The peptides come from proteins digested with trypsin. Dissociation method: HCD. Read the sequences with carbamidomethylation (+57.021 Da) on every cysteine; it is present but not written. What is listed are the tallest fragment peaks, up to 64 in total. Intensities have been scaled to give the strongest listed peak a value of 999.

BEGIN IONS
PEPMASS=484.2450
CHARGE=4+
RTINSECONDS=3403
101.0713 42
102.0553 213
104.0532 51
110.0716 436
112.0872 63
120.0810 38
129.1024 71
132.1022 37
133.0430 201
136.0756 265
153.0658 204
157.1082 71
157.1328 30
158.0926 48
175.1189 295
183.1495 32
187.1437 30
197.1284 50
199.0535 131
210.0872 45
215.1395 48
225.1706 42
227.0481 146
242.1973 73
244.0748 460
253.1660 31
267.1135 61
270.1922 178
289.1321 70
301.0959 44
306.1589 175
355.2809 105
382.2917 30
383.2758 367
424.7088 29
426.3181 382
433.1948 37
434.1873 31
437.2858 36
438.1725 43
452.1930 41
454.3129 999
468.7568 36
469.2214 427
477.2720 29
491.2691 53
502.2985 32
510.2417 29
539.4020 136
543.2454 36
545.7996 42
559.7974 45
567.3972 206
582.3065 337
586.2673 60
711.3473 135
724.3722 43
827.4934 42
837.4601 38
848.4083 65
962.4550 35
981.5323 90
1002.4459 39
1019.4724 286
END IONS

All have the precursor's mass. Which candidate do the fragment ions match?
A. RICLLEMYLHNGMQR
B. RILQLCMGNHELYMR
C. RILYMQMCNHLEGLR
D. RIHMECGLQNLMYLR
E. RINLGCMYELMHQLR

Candidate B: RILQLCMGNHELYMR. Ion matches (b and y): 2 for A, 12 for B, 3 for C, 3 for D and 2 for E.

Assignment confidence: very strong
Interpreted peaks: y1+ at 175.1189, y2+ at 306.1589, y3+ at 469.2214, y4+ at 582.3065, y5+ at 711.3473, y6+ at 848.4083, y6++ at 424.7088, y7+ at 962.4550, y8+ at 1019.4724, y8++ at 510.2417, b2+ at 270.1922, b3+ at 383.2758, y1-H2O+ at 157.1082, y1-NH3+ at 158.0926, y2-NH3+ at 289.1321, y3-NH3+ at 452.1930, y8-NH3+ at 1002.4459, b2-NH3+ at 253.1660, b12-H2O++ at 724.3722, a2+ at 242.1973, a3+ at 355.2809, int(GNHE) at 438.1725, immonium Q at 101.0713, immonium E at 102.0553, immonium M at 104.0532, immonium H at 110.0716, immonium R-NH3 at 112.0872, immonium C(cam) at 133.0430, immonium Y at 136.0756